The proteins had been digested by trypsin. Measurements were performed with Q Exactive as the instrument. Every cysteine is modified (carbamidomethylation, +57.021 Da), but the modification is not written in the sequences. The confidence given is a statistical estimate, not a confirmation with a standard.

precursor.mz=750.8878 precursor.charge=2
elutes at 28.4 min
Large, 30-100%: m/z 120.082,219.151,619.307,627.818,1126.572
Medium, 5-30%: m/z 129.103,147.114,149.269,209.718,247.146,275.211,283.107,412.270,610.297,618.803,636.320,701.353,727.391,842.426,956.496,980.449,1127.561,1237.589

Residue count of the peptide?
13 amino acid residues.

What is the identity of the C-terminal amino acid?
It is lysine (K).

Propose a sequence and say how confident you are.
VFQGNLDNNSHKK
Chance of being right: 99%

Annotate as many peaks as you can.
{"immonium F": 120.082, "y1-H2O": 129.103, "y1": 147.114, "a2": 219.151, "b2": 247.146, "y2": 275.211, "y3": 412.270, "y11-NH3++": 619.307, "y11++": 627.818, "y12++": 701.353, "y6": 727.391, "y7": 842.426, "y10": 1126.572}

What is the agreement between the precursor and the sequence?
The error is +8.6 ppm, given a calculated m/z of 750.8813.

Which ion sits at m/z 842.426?
m/z: 842.426 | Ion: y7 | Description: the last 7 residues (DNNSHKK), charge 1+

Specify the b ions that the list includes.
b2.

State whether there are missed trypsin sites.
Missed cleavages: 1; C-terminal to K12.